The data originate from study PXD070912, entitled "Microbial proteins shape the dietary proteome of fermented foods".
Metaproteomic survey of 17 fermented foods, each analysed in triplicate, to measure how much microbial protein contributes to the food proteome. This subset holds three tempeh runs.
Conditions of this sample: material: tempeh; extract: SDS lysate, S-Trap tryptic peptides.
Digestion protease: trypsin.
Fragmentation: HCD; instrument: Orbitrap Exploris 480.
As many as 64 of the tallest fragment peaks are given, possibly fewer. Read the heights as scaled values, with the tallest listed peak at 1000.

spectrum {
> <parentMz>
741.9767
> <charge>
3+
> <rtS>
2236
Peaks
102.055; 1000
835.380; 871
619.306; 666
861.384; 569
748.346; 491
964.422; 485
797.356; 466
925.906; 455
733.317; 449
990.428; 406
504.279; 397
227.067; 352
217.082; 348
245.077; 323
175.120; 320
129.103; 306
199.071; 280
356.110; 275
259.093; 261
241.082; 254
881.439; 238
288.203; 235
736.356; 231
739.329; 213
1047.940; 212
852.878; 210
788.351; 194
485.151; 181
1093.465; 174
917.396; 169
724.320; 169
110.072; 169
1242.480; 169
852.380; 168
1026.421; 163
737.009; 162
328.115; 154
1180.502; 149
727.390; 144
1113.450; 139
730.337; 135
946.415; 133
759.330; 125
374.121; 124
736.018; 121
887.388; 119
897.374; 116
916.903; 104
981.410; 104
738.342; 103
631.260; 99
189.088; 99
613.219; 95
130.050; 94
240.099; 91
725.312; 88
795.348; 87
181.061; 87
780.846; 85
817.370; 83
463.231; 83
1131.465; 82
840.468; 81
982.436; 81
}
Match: EDEEQQRESEESEDSELR
Reliability: 0.99
Runners-up: -
Calculated mass: 2222.9047 Da | Precursor mass error: +1.6 ppm | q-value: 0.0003 | Neutral mass: 2222.908 Da | Residues whose order the peaks leave open: Q6-E8, S15-E16
Ion assignments: 102.055 -> a1; 835.380 -> y7; 619.306 -> y5; 861.384 -> y14^2; 748.346 -> y6; 964.422 -> y8; 797.356 -> y13^2; 925.906 -> y15^2; 990.428 -> y16^2; 504.279 -> y4; 227.067 -> b2-H2O; 217.082 -> a2; 245.077 -> b2; 175.120 -> y1; 356.110 -> b3-H2O; 259.093 -> int. EE; 241.082 -> int. EE-H2O; 288.203 -> y2; 1047.940 -> y17^2; 852.878 -> y14-NH3^2; 788.351 -> y13-H2O^2; 485.151 -> b4-H2O; 1093.465 -> y9; 917.396 -> y15-NH3^2; 724.320 -> y12-H2O^2; 1242.480 -> b10-H2O; 852.380 -> y14-H2O^2; 1026.421 -> b8-H2O; 1180.502 -> y10; 1113.450 -> b9-H2O; 730.337 -> y6-H2O; 946.415 -> y8-H2O; 374.121 -> b3; 897.374 -> b7-H2O; 916.903 -> y15-H2O^2; 817.370 -> y7-H2O; 1131.465 -> b9